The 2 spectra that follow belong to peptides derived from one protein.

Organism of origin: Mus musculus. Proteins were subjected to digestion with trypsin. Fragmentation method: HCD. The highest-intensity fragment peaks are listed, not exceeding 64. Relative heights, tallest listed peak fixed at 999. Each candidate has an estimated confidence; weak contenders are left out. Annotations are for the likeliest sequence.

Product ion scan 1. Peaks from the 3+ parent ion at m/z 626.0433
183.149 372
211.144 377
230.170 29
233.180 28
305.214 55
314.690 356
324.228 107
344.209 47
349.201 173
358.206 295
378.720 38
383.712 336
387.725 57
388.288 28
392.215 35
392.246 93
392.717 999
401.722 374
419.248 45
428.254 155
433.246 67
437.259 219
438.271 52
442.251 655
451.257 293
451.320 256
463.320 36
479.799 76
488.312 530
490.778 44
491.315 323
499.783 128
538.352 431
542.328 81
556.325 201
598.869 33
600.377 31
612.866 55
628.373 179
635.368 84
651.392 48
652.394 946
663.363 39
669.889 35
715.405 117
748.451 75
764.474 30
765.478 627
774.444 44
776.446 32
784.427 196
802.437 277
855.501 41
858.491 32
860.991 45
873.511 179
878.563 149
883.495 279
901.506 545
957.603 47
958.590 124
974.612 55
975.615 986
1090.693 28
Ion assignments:
- y_1, 451.32
- y_2, 538.35
- y_3, 652.39
- y_4, 765.48
- y_5, 878.56
- y_6, 975.62
- y_6++, 488.31
- b_1, 392.25
- b_2, 491.32
- b_3, 628.37
- b_3++, 314.69
- b_4, 715.41
- b_4++, 358.21
- b_5, 802.44
- b_5++, 401.72
- b_6, 901.51
- b_6++, 451.26
- b_7++, 499.78
- b_8++, 556.33
- b_9++, 612.87
- b_10++, 669.89
- y_3-NH3, 635.37
- y_4-NH3, 748.45
- y_6-H2O, 957.60
- y_6-NH3, 958.59
- y_6-NH3++, 479.80
- b_4-H2O++, 349.20
- b_5-H2O, 784.43
- b_5-H2O++, 392.72
- b_6-H2O, 883.50
- b_6-H2O++, 442.25
- b_7-H2O++, 490.78
- a_2, 463.32
- a_3, 600.38
- a_5, 774.44
- a_6, 873.51
- int PL-CO, 183.15
- int PL, 211.14
- int PLL, 324.23
- int PLLN, 438.27
- intact tag, 305.21
First choice: [TMTpro]-SVHSSVPLLNSK[TMTpro]
Confidence in the match: 0.99

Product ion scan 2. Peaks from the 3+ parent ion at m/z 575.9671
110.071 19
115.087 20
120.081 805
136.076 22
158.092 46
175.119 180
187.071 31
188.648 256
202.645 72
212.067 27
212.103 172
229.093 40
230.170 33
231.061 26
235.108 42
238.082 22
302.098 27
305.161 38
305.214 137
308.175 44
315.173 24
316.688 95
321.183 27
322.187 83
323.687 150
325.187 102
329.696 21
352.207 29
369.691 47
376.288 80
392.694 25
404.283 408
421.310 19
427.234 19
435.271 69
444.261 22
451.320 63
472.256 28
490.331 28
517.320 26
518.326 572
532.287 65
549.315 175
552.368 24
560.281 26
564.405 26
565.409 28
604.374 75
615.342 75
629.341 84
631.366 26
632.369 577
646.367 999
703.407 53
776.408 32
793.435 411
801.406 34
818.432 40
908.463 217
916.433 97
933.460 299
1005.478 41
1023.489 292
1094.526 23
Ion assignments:
- y_1, 175.12
- y_2, 322.19
- y_3, 435.27
- y_4, 549.32
- y_5, 646.37
- y_5++, 323.69
- y_6, 793.44
- y_7, 908.46
- y_8, 1023.49
- y_9, 1094.53
- b_1, 404.28
- b_2, 518.33
- b_3, 632.37
- b_4, 703.41
- b_5, 818.43
- b_6, 933.46
- y_1-NH3, 158.09
- y_2-NH3, 305.16
- y_4-NH3, 532.29
- y_5-NH3, 629.34
- y_5-NH3++, 315.17
- y_6-NH3, 776.41
- y_8-H2O, 1005.48
- b_3-NH3, 615.34
- b_5-NH3, 801.41
- b_6-NH3, 916.43
- a_1, 376.29
- a_2, 490.33
- a_3, 604.37
- int AD, 187.07
- int PN, 212.10
- int NN, 229.09
- int DD, 231.06
- int ADD, 302.10
- int PNL, 325.19
- int FPNL, 472.26
- immonium F, 120.08
- intact tag, 305.21
First choice: [TMTpro]-VNNADDFPNLFR
Confidence in the match: 0.99

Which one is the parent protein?
Acetyl-CoA carboxylase 1 (Acaca, Q5SWU9).